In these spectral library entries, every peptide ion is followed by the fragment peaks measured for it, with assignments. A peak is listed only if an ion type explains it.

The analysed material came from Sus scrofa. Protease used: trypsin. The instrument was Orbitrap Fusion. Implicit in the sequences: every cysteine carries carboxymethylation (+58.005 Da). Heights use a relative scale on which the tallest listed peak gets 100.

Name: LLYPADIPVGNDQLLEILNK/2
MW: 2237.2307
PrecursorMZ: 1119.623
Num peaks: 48
199.183 9 a(2)
227.178 16 b(2)
261.159 7 y(2)
284.128 44 int. PAD
332.165 3 int. YPA
374.245 10 y(3)
390.244 4 b(3)
397.214 24 int. PADI
447.194 12 int. YPAD
483.227 3 int. PVGND
487.330 7 y(4)
494.270 2 int. PADIP
593.337 2 int. PADIPV
611.288 2 int. PVGNDQ
616.376 7 y(5)
645.371 2 a(6)
655.355 5 b(6)-H2O
673.365 10 b(6)
726.917 10 y(13)++
729.460 6 y(6)
758.456 6 a(7)
768.439 3 b(7)-H2O
783.456 2 y(14)++
786.450 9 b(7)
842.548 3 y(7)
916.503 2 y(17)-NH3++
925.020 11 y(17)++
925.521 22 y(17)++ 13C
970.609 5 y(8)
1006.551 5 y(18)++
1007.054 10 y(18)++ 13C
1085.627 3 y(9)
1199.673 3 y(10)
1200.677 3 y(10) 13C
1256.698 14 y(11)
1355.769 4 y(12)
1434.807 2 y(13)-H2O
1435.803 8 y(13)-NH3
1452.823 88 y(13)
1453.825 100 y(13) 13C
1565.905 5 y(14)
1566.905 7 y(14) 13C
1680.941 3 y(15)
1681.938 4 y(15) 13C
1751.980 2 y(16)
1752.977 3 y(16) 13C
1849.025 5 y(17)
1850.026 8 y(17) 13C
Reliability: 0.99

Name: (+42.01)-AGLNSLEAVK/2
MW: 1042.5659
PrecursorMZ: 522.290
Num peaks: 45
114.056 14 b(1)
129.104 11 y(1)-H2O
130.088 13 y(1)-NH3
143.119 46 int. GL-CO
147.114 28 y(1)
171.078 11 b(2)
171.114 13 int. GL
173.130 4 int. SL-CO
183.115 6 int. SL-H2O
200.142 12 int. LN-CO
201.090 2 int. EA
201.126 49 int. SL
202.085 8 int. NS
228.137 5 int. LN
243.137 4 int. LE
246.184 13 y(2)
256.169 23 a(3)
284.164 16 b(3)
285.160 7 int. GLN
297.160 5 int. LNS-H2O
314.175 7 int. LEA
315.171 8 int. LNS
317.222 23 y(3)
330.171 6 int. SLE
371.714 3 y(7)-H2O++
398.209 3 b(4)
401.209 10 int. SLEA
428.256 7 y(4)-H2O
444.214 12 int. NSLE
446.267 20 y(4)
467.232 8 b(5)-H2O
485.242 6 b(5)
513.291 3 p-H2O++
559.352 14 y(5)
580.315 4 b(6)-H2O
628.373 2 y(6)-H2O
646.385 35 y(6)
709.361 3 b(7)-H2O
742.418 9 y(7)-H2O
743.404 33 y(7)-NH3
760.428 100 y(7)
856.495 2 y(8)-NH3
873.512 4 y(8)
913.508 5 y(9)-NH3
930.535 12 y(9)
Reliability: 0.99